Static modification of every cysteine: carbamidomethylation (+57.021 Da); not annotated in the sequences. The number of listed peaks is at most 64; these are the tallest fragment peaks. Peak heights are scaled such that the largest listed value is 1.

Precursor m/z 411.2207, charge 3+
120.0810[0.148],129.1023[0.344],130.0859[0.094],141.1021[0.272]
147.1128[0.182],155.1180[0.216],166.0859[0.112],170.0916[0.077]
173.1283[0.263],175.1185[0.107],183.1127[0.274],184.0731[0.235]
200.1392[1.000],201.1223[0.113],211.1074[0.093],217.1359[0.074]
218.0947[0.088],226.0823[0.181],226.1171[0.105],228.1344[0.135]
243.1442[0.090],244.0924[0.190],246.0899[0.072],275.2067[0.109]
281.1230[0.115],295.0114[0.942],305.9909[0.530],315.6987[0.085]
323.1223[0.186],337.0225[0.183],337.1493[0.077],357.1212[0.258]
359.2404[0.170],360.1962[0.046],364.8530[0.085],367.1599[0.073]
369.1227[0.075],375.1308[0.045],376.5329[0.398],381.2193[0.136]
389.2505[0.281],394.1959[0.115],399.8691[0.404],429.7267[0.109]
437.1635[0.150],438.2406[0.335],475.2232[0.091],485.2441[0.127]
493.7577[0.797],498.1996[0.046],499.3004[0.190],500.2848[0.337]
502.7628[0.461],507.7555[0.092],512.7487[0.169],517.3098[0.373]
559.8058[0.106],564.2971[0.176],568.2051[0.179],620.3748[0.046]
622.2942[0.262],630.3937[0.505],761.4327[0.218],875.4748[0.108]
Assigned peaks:
129.1023,y1-H2O+
130.0859,y1-NH3+
147.1128,y1+
200.1392,a2+
211.1074,b2-NH3+
228.1344,b2+
275.2067,y2+
315.6987,y5++
357.1212,internal ENM-H2O
375.1308,internal ENM
381.2193,y6++
389.2505,y3+
429.7267,y7-NH3++
438.2406,y7++
493.7577,y8-H2O++
499.3004,y4-H2O+
500.2848,y4-NH3+
502.7628,y8++
517.3098,y4+
630.3937,y5+
761.4327,y6+
875.4748,y7+
Rank 1: NIENMLQNKK - near certain, 99%
Mods: none
Monoisotopic mass: 1230.6391 Da
Precursor error: +1.0 ppm
Measured neutral mass: 1230.640 Da
Residues whose order the peaks leave open: N1-I2

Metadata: The sample was obtained from Homo sapiens. The peptides result from digestion with trypsin. Precursor fragmentation: HCD.